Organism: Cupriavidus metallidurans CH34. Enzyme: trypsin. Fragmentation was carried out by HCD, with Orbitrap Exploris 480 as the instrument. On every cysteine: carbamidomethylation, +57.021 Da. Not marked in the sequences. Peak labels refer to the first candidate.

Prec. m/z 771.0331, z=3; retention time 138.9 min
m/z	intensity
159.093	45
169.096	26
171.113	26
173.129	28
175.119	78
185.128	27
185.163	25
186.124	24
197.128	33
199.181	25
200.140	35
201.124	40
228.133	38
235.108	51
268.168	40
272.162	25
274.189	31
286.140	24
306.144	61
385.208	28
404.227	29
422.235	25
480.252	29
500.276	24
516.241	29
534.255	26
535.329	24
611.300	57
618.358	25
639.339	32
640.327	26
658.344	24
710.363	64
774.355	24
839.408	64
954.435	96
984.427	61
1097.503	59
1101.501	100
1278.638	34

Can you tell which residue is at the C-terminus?
Residue: arginine (R).

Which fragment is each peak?
175.119 [y1 +R], 480.252 [y4 +TGF], 611.300 [y5 +M], 710.363 [y6 +V], 839.408 [y7 +E], 954.435 [y8 +D], 1101.501 [y9 +F], 228.133 [b2 +NL], 984.427 [b9], 1097.503 [b10 +L], 200.140 [a2], 306.144 [int. TGF]

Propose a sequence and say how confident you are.
NLCSEHGSVLIFDEVMTGFR
Certainty: 99%